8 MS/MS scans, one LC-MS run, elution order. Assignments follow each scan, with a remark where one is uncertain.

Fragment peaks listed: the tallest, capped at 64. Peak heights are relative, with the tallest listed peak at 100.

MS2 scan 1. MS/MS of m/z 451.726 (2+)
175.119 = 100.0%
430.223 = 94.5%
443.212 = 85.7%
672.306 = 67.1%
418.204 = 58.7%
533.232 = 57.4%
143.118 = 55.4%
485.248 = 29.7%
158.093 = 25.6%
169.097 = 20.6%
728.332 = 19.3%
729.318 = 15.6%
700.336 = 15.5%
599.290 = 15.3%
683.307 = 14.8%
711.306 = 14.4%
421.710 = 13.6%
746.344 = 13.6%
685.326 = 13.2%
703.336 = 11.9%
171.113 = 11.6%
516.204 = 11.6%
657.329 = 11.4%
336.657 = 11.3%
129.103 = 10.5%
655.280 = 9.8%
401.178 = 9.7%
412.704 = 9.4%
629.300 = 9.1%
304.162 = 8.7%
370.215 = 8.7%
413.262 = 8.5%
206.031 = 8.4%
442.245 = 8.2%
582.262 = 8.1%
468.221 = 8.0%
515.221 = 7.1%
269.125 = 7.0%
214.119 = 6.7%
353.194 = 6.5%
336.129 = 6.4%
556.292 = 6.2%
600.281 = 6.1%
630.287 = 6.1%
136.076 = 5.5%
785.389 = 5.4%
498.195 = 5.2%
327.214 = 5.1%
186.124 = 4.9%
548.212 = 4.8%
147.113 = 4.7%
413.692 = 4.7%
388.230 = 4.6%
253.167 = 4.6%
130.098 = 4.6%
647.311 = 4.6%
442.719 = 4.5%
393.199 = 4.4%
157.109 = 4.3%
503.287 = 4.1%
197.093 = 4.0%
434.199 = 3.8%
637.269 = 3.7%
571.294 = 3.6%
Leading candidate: (+43.01)-GIRDNER
Estimated confidence: 90%
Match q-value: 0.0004
Ions assigned:
175.119 = 100.0% [y1]
430.223 = 94.5% [none]
443.212 = 85.7% [p-NH3 2+]
672.306 = 67.1% [y5-NH3]
418.204 = 58.7% [y3]
533.232 = 57.4% [y4]
143.118 = 55.4% [none]
485.248 = 29.7% [b4]
158.093 = 25.6% [y1-NH3]
169.097 = 20.6% [none]
728.332 = 19.3% [b6]
729.318 = 15.6% [none]
700.336 = 15.5% [a6]
599.290 = 15.3% [b5]
683.307 = 14.8% [none]
711.306 = 14.4% [b6-NH3]
421.710 = 13.6% [none]
746.344 = 13.6% [none]
685.326 = 13.2% [none]
703.336 = 11.9% [none]
171.113 = 11.6% [none]
516.204 = 11.6% [y4-NH3]
657.329 = 11.4% [none]
336.657 = 11.3% [y5-NH3 2+]
129.103 = 10.5% [none]
655.280 = 9.8% [none]
401.178 = 9.7% [y3-NH3]
412.704 = 9.4% [none]
629.300 = 9.1% [none]
304.162 = 8.7% [y2]
370.215 = 8.7% [none]
413.262 = 8.5% [none]
206.031 = 8.4% [none]
442.245 = 8.2% [none]
582.262 = 8.1% [b5-NH3]
468.221 = 8.0% [b4-NH3]
515.221 = 7.1% [y4-H2O]
269.125 = 7.0% [none]
214.119 = 6.7% [b2]
353.194 = 6.5% [b3-NH3]
336.129 = 6.4% [none]
556.292 = 6.2% [none]
600.281 = 6.1% [none]
630.287 = 6.1% [none]
136.076 = 5.5% [none]
785.389 = 5.4% [y6-NH3]
498.195 = 5.2% [none]
327.214 = 5.1% [none]
186.124 = 4.9% [a2]
548.212 = 4.8% [none]
147.113 = 4.7% [none]
413.692 = 4.7% [none]
388.230 = 4.6% [none]
253.167 = 4.6% [none]
130.098 = 4.6% [none]
647.311 = 4.6% [none]
442.719 = 4.5% [p-H2O 2+]
393.199 = 4.4% [y6-NH3 2+]
157.109 = 4.3% [y1-H2O]
503.287 = 4.1% [none]
197.093 = 4.0% [none]
434.199 = 3.8% [none]
637.269 = 3.7% [none]
571.294 = 3.6% [a5]

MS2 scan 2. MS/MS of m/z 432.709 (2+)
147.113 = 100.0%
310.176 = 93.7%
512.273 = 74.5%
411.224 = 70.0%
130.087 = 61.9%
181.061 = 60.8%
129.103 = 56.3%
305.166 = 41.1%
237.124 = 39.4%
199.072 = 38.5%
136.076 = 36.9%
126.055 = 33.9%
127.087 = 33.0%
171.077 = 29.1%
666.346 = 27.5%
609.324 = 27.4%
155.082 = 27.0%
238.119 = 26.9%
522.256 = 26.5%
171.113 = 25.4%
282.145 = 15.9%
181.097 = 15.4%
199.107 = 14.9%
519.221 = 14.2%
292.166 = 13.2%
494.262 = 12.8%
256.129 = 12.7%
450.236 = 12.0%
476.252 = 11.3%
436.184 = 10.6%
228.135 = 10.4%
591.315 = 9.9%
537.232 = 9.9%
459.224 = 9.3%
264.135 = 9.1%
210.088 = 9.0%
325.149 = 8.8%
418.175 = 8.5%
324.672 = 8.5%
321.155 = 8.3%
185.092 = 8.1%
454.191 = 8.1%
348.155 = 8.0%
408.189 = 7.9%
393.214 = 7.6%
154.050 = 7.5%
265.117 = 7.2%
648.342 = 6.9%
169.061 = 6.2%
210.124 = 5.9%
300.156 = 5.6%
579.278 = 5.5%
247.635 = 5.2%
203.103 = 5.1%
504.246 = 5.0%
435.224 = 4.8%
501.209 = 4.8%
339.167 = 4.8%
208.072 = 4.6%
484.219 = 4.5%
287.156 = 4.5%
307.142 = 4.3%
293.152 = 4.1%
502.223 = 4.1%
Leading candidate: ES(-18.01)GPTTYK
Estimated confidence: 45%
Close rivals: E(-18.01)SGPTTYK (45%)
Ions assigned for the first candidate:
147.113 = 100.0% [y1]
310.176 = 93.7% [y2]
512.273 = 74.5% [y4]
411.224 = 70.0% [y3]
130.087 = 61.9% [y1-NH3]
181.061 = 60.8% [b2-H2O]
129.103 = 56.3% [y1-H2O]
305.166 = 41.1% [y5 2+]
237.124 = 39.4% [int(TY-CO)]
199.072 = 38.5% [b2]
136.076 = 36.9% [imm(Y)]
126.055 = 33.9% [none]
127.087 = 33.0% [int(GP-CO)]
171.077 = 29.1% [a2]
666.346 = 27.5% [y6]
609.324 = 27.4% [y5]
155.082 = 27.0% [int(GP)]
238.119 = 26.9% [int(GPT-H2O)]
522.256 = 26.5% [none]
171.113 = 25.4% [int(PT-CO)]
282.145 = 15.9% [int(PTT-H2O)]
181.097 = 15.4% [int(PT-H2O)]
199.107 = 14.9% [int(PT)]
519.221 = 14.2% [none]
292.166 = 13.2% [y2-H2O]
494.262 = 12.8% [y4-H2O]
256.129 = 12.7% [int(GPT)]
450.236 = 12.0% [none]
476.252 = 11.3% [none]
436.184 = 10.6% [b5-H2O]
228.135 = 10.4% [none]
591.315 = 9.9% [y5-H2O]
537.232 = 9.9% [b6-H2O]
459.224 = 9.3% [none]
264.135 = 9.1% [none]
210.088 = 9.0% [none]
325.149 = 8.8% [int(S(-18.01)GPT)]
418.175 = 8.5% [none]
324.672 = 8.5% [y6-H2O 2+]
321.155 = 8.3% [none]
185.092 = 8.1% [int(TT-H2O)]
454.191 = 8.1% [b5]
348.155 = 8.0% [none]
408.189 = 7.9% [none]
393.214 = 7.6% [y3-H2O]
154.050 = 7.5% [none]
265.117 = 7.2% [int(TY)]
648.342 = 6.9% [y6-H2O]
169.061 = 6.2% [none]
210.124 = 5.9% [none]
300.156 = 5.6% [int(PTT)]
579.278 = 5.5% [none]
247.635 = 5.2% [y4-H2O 2+]
203.103 = 5.1% [int(TT)]
504.246 = 5.0% [none]
435.224 = 4.8% [none]
501.209 = 4.8% [none]
339.167 = 4.8% [none]
208.072 = 4.6% [none]
484.219 = 4.5% [none]
287.156 = 4.5% [none]
307.142 = 4.3% [none]
293.152 = 4.1% [y2-NH3]
502.223 = 4.1% [none]

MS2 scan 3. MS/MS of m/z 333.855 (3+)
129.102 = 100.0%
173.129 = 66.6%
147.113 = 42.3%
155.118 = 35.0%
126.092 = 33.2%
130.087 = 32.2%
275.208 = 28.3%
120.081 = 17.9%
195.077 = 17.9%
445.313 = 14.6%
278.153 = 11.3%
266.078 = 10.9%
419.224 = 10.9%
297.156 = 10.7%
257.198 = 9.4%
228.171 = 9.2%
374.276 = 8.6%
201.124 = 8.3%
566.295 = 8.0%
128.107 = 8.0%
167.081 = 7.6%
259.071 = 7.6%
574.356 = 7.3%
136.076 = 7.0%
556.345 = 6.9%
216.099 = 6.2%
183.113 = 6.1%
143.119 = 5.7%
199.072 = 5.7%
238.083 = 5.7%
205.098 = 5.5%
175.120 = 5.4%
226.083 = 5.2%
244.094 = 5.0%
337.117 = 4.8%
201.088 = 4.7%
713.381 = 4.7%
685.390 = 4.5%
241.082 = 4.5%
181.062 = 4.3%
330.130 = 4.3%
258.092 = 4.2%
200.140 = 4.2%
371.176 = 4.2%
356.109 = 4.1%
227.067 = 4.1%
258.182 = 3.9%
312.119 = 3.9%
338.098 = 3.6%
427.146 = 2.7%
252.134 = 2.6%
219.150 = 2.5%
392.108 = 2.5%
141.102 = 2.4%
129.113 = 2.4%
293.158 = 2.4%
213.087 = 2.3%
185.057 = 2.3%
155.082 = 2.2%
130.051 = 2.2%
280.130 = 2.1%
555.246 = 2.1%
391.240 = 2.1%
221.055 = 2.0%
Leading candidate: S(-18.01)LNEEAVKK
Estimated confidence: 60%
Close rivals: SLNE(-18.01)EAVKK (25%)
Protein's organism: Homo sapiens
Ions assigned for the first candidate:
129.102 = 100.0% [y1-H2O]
173.129 = 66.6% [none]
147.113 = 42.3% [y1]
155.118 = 35.0% [a2]
126.092 = 33.2% [none]
130.087 = 32.2% [y1-NH3]
275.208 = 28.3% [y2]
120.081 = 17.9% [none]
195.077 = 17.9% [none]
445.313 = 14.6% [y4]
278.153 = 11.3% [none]
266.078 = 10.9% [none]
419.224 = 10.9% [none]
297.156 = 10.7% [b3]
257.198 = 9.4% [y2-H2O]
228.171 = 9.2% [none]
374.276 = 8.6% [y3]
201.124 = 8.3% [none]
566.295 = 8.0% [none]
128.107 = 8.0% [none]
167.081 = 7.6% [none]
259.071 = 7.6% [none]
574.356 = 7.3% [y5]
136.076 = 7.0% [none]
556.345 = 6.9% [y5-H2O]
216.099 = 6.2% [none]
183.113 = 6.1% [b2]
143.119 = 5.7% [none]
199.072 = 5.7% [none]
238.083 = 5.7% [none]
205.098 = 5.5% [none]
175.120 = 5.4% [none]
226.083 = 5.2% [none]
244.094 = 5.0% [none]
337.117 = 4.8% [none]
201.088 = 4.7% [none]
713.381 = 4.7% [none]
685.390 = 4.5% [y6-H2O]
241.082 = 4.5% [none]
181.062 = 4.3% [none]
330.130 = 4.3% [int(EEA)]
258.092 = 4.2% [none]
200.140 = 4.2% [none]
371.176 = 4.2% [none]
356.109 = 4.1% [none]
227.067 = 4.1% [none]
258.182 = 3.9% [y2-NH3]
312.119 = 3.9% [int(EEA-H2O)]
338.098 = 3.6% [none]
427.146 = 2.7% [none]
252.134 = 2.6% [none]
219.150 = 2.5% [none]
392.108 = 2.5% [none]
141.102 = 2.4% [none]
129.113 = 2.4% [none]
293.158 = 2.4% [none]
213.087 = 2.3% [none]
185.057 = 2.3% [none]
155.082 = 2.2% [none]
130.051 = 2.2% [none]
280.130 = 2.1% [b3-NH3]
555.246 = 2.1% [b5]
391.240 = 2.1% [none]
221.055 = 2.0% [none]

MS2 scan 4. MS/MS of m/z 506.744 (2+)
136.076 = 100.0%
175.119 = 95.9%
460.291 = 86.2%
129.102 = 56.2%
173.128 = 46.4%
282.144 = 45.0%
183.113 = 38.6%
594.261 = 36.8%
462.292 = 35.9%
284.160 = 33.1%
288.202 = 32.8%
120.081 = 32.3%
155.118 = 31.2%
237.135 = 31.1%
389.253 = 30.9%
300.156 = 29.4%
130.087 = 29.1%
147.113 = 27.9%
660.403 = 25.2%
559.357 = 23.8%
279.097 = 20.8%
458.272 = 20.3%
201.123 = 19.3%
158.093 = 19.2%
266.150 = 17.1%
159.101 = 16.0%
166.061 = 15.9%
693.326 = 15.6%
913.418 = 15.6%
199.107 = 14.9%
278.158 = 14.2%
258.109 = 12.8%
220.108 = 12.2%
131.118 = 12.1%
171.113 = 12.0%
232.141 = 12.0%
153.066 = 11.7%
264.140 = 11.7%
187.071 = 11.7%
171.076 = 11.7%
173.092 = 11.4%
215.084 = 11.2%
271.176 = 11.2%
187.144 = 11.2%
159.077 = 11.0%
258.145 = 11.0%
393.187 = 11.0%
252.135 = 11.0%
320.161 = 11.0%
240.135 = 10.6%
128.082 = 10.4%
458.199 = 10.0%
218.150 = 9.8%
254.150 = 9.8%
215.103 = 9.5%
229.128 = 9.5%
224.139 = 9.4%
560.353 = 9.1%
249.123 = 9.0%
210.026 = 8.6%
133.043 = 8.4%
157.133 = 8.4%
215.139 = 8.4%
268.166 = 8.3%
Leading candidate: VGYVSGW(+31.99)GR
Estimated confidence: 85%
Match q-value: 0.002 | Protein's organism: Homo sapiens
Ions assigned:
136.076 = 100.0% [imm(Y)]
175.119 = 95.9% [y1]
460.291 = 86.2% [none]
129.102 = 56.2% [a2]
173.128 = 46.4% [none]
282.144 = 45.0% [none]
183.113 = 38.6% [none]
594.261 = 36.8% [y5]
462.292 = 35.9% [none]
284.160 = 33.1% [none]
288.202 = 32.8% [none]
120.081 = 32.3% [none]
155.118 = 31.2% [none]
237.135 = 31.1% [none]
389.253 = 30.9% [none]
300.156 = 29.4% [none]
130.087 = 29.1% [none]
147.113 = 27.9% [none]
660.403 = 25.2% [none]
559.357 = 23.8% [none]
279.097 = 20.8% [none]
458.272 = 20.3% [none]
201.123 = 19.3% [none]
158.093 = 19.2% [y1-NH3]
266.150 = 17.1% [none]
159.101 = 16.0% [none]
166.061 = 15.9% [none]
693.326 = 15.6% [y6]
913.418 = 15.6% [y8]
199.107 = 14.9% [none]
278.158 = 14.2% [none]
258.109 = 12.8% [none]
220.108 = 12.2% [none]
131.118 = 12.1% [none]
171.113 = 12.0% [none]
232.141 = 12.0% [y2]
153.066 = 11.7% [none]
264.140 = 11.7% [none]
187.071 = 11.7% [none]
171.076 = 11.7% [none]
173.092 = 11.4% [none]
215.084 = 11.2% [none]
271.176 = 11.2% [none]
187.144 = 11.2% [none]
159.077 = 11.0% [none]
258.145 = 11.0% [none]
393.187 = 11.0% [none]
252.135 = 11.0% [none]
320.161 = 11.0% [b3]
240.135 = 10.6% [none]
128.082 = 10.4% [none]
458.199 = 10.0% [none]
218.150 = 9.8% [none]
254.150 = 9.8% [none]
215.103 = 9.5% [none]
229.128 = 9.5% [none]
224.139 = 9.4% [none]
560.353 = 9.1% [none]
249.123 = 9.0% [none]
210.026 = 8.6% [none]
133.043 = 8.4% [none]
157.133 = 8.4% [none]
215.139 = 8.4% [none]
268.166 = 8.3% [none]

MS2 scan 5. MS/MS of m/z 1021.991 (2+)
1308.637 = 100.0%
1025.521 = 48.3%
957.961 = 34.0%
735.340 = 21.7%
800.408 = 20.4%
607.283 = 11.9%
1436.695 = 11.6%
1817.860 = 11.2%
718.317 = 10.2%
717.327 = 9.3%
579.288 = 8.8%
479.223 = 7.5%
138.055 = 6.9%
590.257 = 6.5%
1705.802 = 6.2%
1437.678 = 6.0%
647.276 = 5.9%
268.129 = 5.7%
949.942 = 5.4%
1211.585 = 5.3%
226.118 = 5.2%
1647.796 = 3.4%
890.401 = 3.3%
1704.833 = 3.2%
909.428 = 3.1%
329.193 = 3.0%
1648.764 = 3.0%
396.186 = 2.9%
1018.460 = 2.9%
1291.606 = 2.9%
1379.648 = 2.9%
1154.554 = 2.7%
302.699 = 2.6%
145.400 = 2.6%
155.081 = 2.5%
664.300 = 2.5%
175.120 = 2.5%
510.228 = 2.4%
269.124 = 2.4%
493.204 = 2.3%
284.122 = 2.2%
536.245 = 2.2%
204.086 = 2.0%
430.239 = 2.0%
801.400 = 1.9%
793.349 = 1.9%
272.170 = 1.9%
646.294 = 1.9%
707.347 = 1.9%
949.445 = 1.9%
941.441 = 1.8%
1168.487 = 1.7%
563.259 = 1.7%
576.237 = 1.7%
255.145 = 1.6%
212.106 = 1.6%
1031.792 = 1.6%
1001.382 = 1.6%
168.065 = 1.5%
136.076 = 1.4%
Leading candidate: AGPP(+15.99)GPNGAPGEPQPC(+57.02)LTGPR
Estimated confidence: 90%
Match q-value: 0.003 | Protein's organism: Homo sapiens
Ions assigned:
1308.637 = 100.0% [y12]
1025.521 = 48.3% [y9]
957.961 = 34.0% [y19 2+]
735.340 = 21.7% [b9]
800.408 = 20.4% [y7]
607.283 = 11.9% [b7]
1436.695 = 11.6% [y14]
1817.860 = 11.2% [y18]
718.317 = 10.2% [b9-NH3]
717.327 = 9.3% [b9-H2O]
579.288 = 8.8% [a7]
479.223 = 7.5% [int(PP(+15.99)GPN)]
138.055 = 6.9% [none]
590.257 = 6.5% [b7-NH3]
1705.802 = 6.2% [none]
1437.678 = 6.0% [none]
647.276 = 5.9% [b8-NH3]
268.129 = 5.7% [int(GPP(+15.99))]
949.942 = 5.4% [none]
1211.585 = 5.3% [y11]
226.118 = 5.2% [b3]
1647.796 = 3.4% [y16]
890.401 = 3.3% [none]
1704.833 = 3.2% [y17]
909.428 = 3.1% [y18 2+]
329.193 = 3.0% [y3]
1648.764 = 3.0% [none]
396.186 = 2.9% [b5]
1018.460 = 2.9% [b12]
1291.606 = 2.9% [y12-NH3]
1379.648 = 2.9% [none]
1154.554 = 2.7% [y10]
302.699 = 2.6% [none]
145.400 = 2.6% [none]
155.081 = 2.5% [int(GP)]
664.300 = 2.5% [b8]
175.120 = 2.5% [y1]
510.228 = 2.4% [int(P(+15.99)GPNGA)]
269.124 = 2.4% [int(GPN)]
493.204 = 2.3% [none]
284.122 = 2.2% [int(PGE)]
536.245 = 2.2% [int(PP(+15.99)GPNG)]
204.086 = 2.0% [none]
430.239 = 2.0% [y4]
801.400 = 1.9% [none]
793.349 = 1.9% [none]
272.170 = 1.9% [y2]
646.294 = 1.9% [b8-H2O]
707.347 = 1.9% [a9]
949.445 = 1.9% [y19-NH3 2+]
941.441 = 1.8% [none]
1168.487 = 1.7% [none]
563.259 = 1.7% [none]
576.237 = 1.7% [none]
255.145 = 1.6% [y2-NH3]
212.106 = 1.6% [none]
1031.792 = 1.6% [none]
1001.382 = 1.6% [none]
168.065 = 1.5% [none]
136.076 = 1.4% [none]

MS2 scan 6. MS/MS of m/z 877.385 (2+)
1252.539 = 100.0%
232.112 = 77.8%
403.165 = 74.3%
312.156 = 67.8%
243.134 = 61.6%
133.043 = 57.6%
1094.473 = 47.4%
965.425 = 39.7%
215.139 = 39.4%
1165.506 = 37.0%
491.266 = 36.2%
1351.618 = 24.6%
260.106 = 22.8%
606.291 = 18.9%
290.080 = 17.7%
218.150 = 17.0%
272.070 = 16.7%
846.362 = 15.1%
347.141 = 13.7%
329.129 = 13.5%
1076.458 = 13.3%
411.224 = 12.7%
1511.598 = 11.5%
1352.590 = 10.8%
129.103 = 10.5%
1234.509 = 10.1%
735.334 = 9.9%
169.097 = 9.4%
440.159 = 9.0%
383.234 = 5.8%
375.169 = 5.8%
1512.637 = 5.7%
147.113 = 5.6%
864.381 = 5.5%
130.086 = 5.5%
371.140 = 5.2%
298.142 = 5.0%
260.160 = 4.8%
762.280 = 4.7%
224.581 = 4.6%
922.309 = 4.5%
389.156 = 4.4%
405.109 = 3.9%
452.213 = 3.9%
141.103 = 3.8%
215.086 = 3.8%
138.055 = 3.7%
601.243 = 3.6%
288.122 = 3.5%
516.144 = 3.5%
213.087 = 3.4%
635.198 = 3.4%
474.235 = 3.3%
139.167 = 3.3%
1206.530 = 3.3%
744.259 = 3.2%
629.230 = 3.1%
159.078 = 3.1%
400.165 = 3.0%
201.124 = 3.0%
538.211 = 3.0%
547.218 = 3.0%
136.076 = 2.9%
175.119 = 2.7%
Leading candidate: IEC(+57.02)VSAETT(+27.99)EDC(+57.02)IAK
Estimated confidence: 85%
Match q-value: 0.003 | Protein's organism: Homo sapiens
Ions assigned:
1252.539 = 100.0% [y11]
232.112 = 77.8% [int(C(+57.02)V-CO)]
403.165 = 74.3% [b3]
312.156 = 67.8% [none]
243.134 = 61.6% [b2]
133.043 = 57.6% [imm(C(cam))]
1094.473 = 47.4% [y9]
965.425 = 39.7% [y8]
215.139 = 39.4% [a2]
1165.506 = 37.0% [y10]
491.266 = 36.2% [y4]
1351.618 = 24.6% [y12]
260.106 = 22.8% [int(C(+57.02)V)]
606.291 = 18.9% [y5]
290.080 = 17.7% [int(EC(+57.02))]
218.150 = 17.0% [y2]
272.070 = 16.7% [int(EC(+57.02)-H2O)]
846.362 = 15.1% [y7-H2O]
347.141 = 13.7% [int(C(+57.02)VS)]
329.129 = 13.5% [int(C(+57.02)VS-H2O)]
1076.458 = 13.3% [y9-H2O]
411.224 = 12.7% [none]
1511.598 = 11.5% [none]
1352.590 = 10.8% [none]
129.103 = 10.5% [y1-H2O]
1234.509 = 10.1% [none]
735.334 = 9.9% [y6]
169.097 = 9.4% [none]
440.159 = 9.0% [none]
383.234 = 5.8% [none]
375.169 = 5.8% [a3]
1512.637 = 5.7% [none]
147.113 = 5.6% [y1]
864.381 = 5.5% [y7]
130.086 = 5.5% [y1-NH3]
371.140 = 5.2% [none]
298.142 = 5.0% [none]
260.160 = 4.8% [none]
762.280 = 4.7% [none]
224.581 = 4.6% [none]
922.309 = 4.5% [none]
389.156 = 4.4% [none]
405.109 = 3.9% [int(EDC(+57.02))]
452.213 = 3.9% [none]
141.103 = 3.8% [none]
215.086 = 3.8% [none]
138.055 = 3.7% [none]
601.243 = 3.6% [none]
288.122 = 3.5% [int(SAE)]
516.144 = 3.5% [none]
213.087 = 3.4% [none]
635.198 = 3.4% [none]
474.235 = 3.3% [y4-NH3]
139.167 = 3.3% [none]
1206.530 = 3.3% [none]
744.259 = 3.2% [none]
629.230 = 3.1% [none]
159.078 = 3.1% [int(SA)]
400.165 = 3.0% [none]
201.124 = 3.0% [y2-NH3]
538.211 = 3.0% [none]
547.218 = 3.0% [none]
136.076 = 2.9% [none]
175.119 = 2.7% [none]

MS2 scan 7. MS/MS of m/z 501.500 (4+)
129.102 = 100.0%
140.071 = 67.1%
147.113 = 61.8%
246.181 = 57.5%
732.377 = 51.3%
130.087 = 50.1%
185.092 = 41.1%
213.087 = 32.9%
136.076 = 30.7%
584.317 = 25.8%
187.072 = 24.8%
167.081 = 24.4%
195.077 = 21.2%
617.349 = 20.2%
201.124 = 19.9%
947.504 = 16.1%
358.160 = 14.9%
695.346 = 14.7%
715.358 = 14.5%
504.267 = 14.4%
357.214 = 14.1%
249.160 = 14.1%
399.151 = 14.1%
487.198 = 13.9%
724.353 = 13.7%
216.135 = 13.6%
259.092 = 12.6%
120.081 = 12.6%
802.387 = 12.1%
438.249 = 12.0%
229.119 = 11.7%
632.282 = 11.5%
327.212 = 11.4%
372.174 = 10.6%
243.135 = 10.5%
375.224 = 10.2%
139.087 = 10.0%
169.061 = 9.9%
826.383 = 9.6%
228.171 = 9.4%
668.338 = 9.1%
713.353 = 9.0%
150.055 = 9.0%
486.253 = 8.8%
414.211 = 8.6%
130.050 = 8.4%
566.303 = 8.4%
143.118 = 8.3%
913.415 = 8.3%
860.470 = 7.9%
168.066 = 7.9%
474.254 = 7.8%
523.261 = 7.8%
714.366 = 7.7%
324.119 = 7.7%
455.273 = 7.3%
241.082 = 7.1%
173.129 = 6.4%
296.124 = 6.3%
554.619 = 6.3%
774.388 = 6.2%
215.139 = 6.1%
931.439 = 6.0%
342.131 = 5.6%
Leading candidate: ET(-18.01)EGLRQEMSKDLEEVK
Estimated confidence: 55%
Close rivals: E(-18.01)TEGLRQEMSKDLEEVK (30%)
Protein's organism: Homo sapiens
Ions assigned for the first candidate:
129.102 = 100.0% [y1-H2O]
140.071 = 67.1% [none]
147.113 = 61.8% [y1]
246.181 = 57.5% [y2]
732.377 = 51.3% [y6]
130.087 = 50.1% [y1-NH3]
185.092 = 41.1% [a2]
213.087 = 32.9% [b2]
136.076 = 30.7% [none]
584.317 = 25.8% [none]
187.072 = 24.8% [int(EG)]
167.081 = 24.4% [none]
195.077 = 21.2% [b2-H2O]
617.349 = 20.2% [y5]
201.124 = 19.9% [int(DL-CO)]
947.504 = 16.1% [y8]
358.160 = 14.9% [int(DLE)]
695.346 = 14.7% [none]
715.358 = 14.5% [none]
504.267 = 14.4% [y4]
357.214 = 14.1% [y3-H2O]
249.160 = 14.1% [none]
399.151 = 14.1% [b4]
487.198 = 13.9% [none]
724.353 = 13.7% [none]
216.135 = 13.6% [int(SK)]
259.092 = 12.6% [int(EE)]
120.081 = 12.6% [none]
802.387 = 12.1% [none]
438.249 = 12.0% [none]
229.119 = 11.7% [int(DL)]
632.282 = 11.5% [none]
327.212 = 11.4% [int(GLR)]
372.174 = 10.6% [int(LEE)]
243.135 = 10.5% [int(LE)]
375.224 = 10.2% [y3]
139.087 = 10.0% [none]
169.061 = 9.9% [int(EG-H2O)]
826.383 = 9.6% [none]
228.171 = 9.4% [y2-H2O]
668.338 = 9.1% [b6]
713.353 = 9.0% [none]
150.055 = 9.0% [none]
486.253 = 8.8% [y4-H2O]
414.211 = 8.6% [int(RQE)]
130.050 = 8.4% [none]
566.303 = 8.4% [none]
143.118 = 8.3% [none]
913.415 = 8.3% [none]
860.470 = 7.9% [y7]
168.066 = 7.9% [none]
474.254 = 7.8% [y8 2+]
523.261 = 7.8% [none]
714.366 = 7.7% [y6-H2O]
324.119 = 7.7% [b3-H2O]
455.273 = 7.3% [int(GLRQ)]
241.082 = 7.1% [int(EE-H2O)]
173.129 = 6.4% [none]
296.124 = 6.3% [none]
554.619 = 6.3% [y14 3+]
774.388 = 6.2% [none]
215.139 = 6.1% [int(LE-CO)]
931.439 = 6.0% [none]
342.131 = 5.6% [b3]

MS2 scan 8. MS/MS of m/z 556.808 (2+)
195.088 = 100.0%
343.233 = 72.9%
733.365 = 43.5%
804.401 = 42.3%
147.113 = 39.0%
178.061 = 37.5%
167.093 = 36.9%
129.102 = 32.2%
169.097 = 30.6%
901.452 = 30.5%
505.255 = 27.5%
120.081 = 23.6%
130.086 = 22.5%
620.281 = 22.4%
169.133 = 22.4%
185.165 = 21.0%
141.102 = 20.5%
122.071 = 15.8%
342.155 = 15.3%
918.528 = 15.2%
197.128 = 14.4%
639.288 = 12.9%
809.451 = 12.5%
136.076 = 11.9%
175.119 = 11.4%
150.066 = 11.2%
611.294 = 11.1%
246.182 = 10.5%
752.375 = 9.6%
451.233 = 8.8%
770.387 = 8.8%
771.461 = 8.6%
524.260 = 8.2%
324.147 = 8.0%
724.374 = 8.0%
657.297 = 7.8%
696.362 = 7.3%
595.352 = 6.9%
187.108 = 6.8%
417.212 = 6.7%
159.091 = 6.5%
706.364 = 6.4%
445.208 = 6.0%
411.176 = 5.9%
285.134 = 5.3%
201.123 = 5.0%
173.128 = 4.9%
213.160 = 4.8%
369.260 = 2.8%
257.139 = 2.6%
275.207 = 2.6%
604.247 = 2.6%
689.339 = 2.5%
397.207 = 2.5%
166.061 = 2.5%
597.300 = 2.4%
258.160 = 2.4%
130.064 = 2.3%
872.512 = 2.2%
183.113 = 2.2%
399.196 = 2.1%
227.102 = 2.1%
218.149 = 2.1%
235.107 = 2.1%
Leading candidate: GHFSIS(+27.99)IPVK
Estimated confidence: 90%
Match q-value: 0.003 | Protein's organism: Homo sapiens
Ions assigned:
195.088 = 100.0% [b2]
343.233 = 72.9% [y3]
733.365 = 43.5% [none]
804.401 = 42.3% [none]
147.113 = 39.0% [y1]
178.061 = 37.5% [none]
167.093 = 36.9% [a2]
129.102 = 32.2% [y1-H2O]
169.097 = 30.6% [none]
901.452 = 30.5% [none]
505.255 = 27.5% [none]
120.081 = 23.6% [imm(F)]
130.086 = 22.5% [y1-NH3]
620.281 = 22.4% [none]
169.133 = 22.4% [int(PV-CO)]
185.165 = 21.0% [none]
141.102 = 20.5% [none]
122.071 = 15.8% [none]
342.155 = 15.3% [b3]
918.528 = 15.2% [y8]
197.128 = 14.4% [int(PV)]
639.288 = 12.9% [b6-H2O]
809.451 = 12.5% [none]
136.076 = 11.9% [none]
175.119 = 11.4% [none]
150.066 = 11.2% [none]
611.294 = 11.1% [none]
246.182 = 10.5% [y2]
752.375 = 9.6% [b7-H2O]
451.233 = 8.8% [none]
770.387 = 8.8% [b7]
771.461 = 8.6% [y7]
524.260 = 8.2% [b5-H2O]
324.147 = 8.0% [b3-H2O]
724.374 = 8.0% [none]
657.297 = 7.8% [b6]
696.362 = 7.3% [none]
595.352 = 6.9% [none]
187.108 = 6.8% [none]
417.212 = 6.7% [none]
159.091 = 6.5% [none]
706.364 = 6.4% [none]
445.208 = 6.0% [none]
411.176 = 5.9% [b4-H2O]
285.134 = 5.3% [int(HF)]
201.123 = 5.0% [int(SI)]
173.128 = 4.9% [int(SI-CO)]
213.160 = 4.8% [none]
369.260 = 2.8% [none]
257.139 = 2.6% [int(HF-CO)]
275.207 = 2.6% [none]
604.247 = 2.6% [none]
689.339 = 2.5% [none]
397.207 = 2.5% [none]
166.061 = 2.5% [none]
597.300 = 2.4% [none]
258.160 = 2.4% [none]
130.064 = 2.3% [none]
872.512 = 2.2% [none]
183.113 = 2.2% [int(SI-H2O)]
399.196 = 2.1% [none]
227.102 = 2.1% [none]
218.149 = 2.1% [none]
235.107 = 2.1% [int(FS)]

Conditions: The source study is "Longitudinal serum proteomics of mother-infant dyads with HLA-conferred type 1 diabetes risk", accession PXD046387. Source organism: Homo sapiens. Peptides were generated by digestion with trypsin. Fragment spectra were generated by HCD and measured on Q Exactive HF.